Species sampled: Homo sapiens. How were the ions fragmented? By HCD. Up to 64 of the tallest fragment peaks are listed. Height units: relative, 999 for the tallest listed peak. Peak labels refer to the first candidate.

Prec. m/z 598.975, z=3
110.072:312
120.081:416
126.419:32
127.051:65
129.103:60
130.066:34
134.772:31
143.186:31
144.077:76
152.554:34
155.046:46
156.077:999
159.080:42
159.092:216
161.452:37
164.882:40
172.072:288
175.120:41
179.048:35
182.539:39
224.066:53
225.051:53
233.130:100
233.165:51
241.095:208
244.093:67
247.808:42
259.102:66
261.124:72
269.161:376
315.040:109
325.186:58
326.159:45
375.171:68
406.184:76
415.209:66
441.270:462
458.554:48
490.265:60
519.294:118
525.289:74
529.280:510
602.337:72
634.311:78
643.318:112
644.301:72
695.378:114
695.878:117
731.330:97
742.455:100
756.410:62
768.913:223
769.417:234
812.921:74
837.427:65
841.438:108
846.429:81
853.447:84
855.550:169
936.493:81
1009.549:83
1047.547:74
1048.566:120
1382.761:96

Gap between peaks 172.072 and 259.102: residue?
Observed difference: 87.030. Matching residue: serine (S). Residue mass: 87.032.

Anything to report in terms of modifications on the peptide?
Modifications to report: none.

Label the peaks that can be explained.
110.07 (immonium H) | 120.08 (immonium F) | 144.08 (a2) | 155.05 (b2-17) | 156.08 (y1) | 159.09 (immonium W) | 172.07 (b2) | 233.13 (int(PY-28)) | 241.10 (b3-18) | 259.10 (b3) | 261.12 (int(PY)) | 269.16 (y2) | 325.19 (int(PLN)) | 519.29 (int(PPPLN)) | 529.28 (y4) | 602.34 (y10(2+)) | 643.32 (y5) | 695.38 (y11(2+)) | 695.88 (y11(2+) isotope) | 731.33 (b6-17) | 756.41 (y6) | 768.91 (y12(2+)) | 769.42 (y12(2+) isotope) | 853.45 (y7) | 1047.55 (y9)

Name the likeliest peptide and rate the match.
NGSFWRPPPLNPYLH [confident, 99%]

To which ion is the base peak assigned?
m/z 156.077: y1, the last residue (H), charge 1+.